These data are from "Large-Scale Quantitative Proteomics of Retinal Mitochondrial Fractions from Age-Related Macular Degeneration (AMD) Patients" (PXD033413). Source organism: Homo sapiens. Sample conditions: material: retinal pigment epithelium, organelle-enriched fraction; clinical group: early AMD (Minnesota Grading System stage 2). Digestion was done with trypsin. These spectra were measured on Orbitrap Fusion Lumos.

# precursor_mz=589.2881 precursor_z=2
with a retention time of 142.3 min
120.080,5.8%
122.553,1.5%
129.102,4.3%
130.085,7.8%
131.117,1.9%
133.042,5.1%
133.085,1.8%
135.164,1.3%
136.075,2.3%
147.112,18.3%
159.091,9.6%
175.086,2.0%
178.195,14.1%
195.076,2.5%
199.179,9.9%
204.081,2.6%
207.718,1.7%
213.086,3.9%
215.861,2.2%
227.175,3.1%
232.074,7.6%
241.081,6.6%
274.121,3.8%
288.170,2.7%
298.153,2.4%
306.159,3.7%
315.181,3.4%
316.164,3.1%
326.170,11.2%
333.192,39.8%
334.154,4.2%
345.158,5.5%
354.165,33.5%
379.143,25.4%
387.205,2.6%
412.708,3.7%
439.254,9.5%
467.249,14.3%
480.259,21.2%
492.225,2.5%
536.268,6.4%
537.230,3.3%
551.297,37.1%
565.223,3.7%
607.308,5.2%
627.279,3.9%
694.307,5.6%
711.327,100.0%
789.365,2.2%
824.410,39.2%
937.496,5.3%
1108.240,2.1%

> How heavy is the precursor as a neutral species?
1176.562 Da, obtained as 2 × (m/z − 1.00728).

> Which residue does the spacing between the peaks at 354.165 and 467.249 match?
Subtraction gives 113.084, which matches the residue mass of leucine or isoleucine (L/I) (113.084).

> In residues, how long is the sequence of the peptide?
Number of residues: 9.

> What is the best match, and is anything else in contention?
(pyro)-QELLC(cam)AFWK
Posterior probability: 0.99

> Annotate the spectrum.
imm(F) (120.080), y1-H2O+ (129.102), y1-NH3+ (130.085), imm(C(cam)) (133.042), y1+ (147.112), imm(W) (159.091), internal LL-CO (199.179), internal C(cam)A-CO (204.081), a2+ (213.086), internal LL (227.175), internal C(cam)A (232.074), b2+ (241.081), internal LC(cam) (274.121), internal FW-CO (306.159), y2-H2O+ (315.181), y2-NH3+ (316.164), a3+ (326.170), y2+ (333.192), internal FW (334.154), internal LC(cam)A (345.158), b3+ (354.165), internal C(cam)AF (379.143), internal LLC(cam) (387.205), y6++ (412.708), a4+ (439.254), b4+ (467.249), y3+ (480.259), internal LC(cam)AF (492.225), y4+ (551.297), internal C(cam)AFW (565.223), b5+ (627.279), y5-NH3+ (694.307), y5+ (711.327), y6+ (824.410), y7+ (937.496)

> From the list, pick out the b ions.
b2, b3, b4 and b5.

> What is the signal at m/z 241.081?
m/z 241.081 is due to b2+, that is, the first 2 residues (QE), charge 1+.

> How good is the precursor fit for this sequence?
We calculate m/z 589.2892, so the error is -1.8 ppm.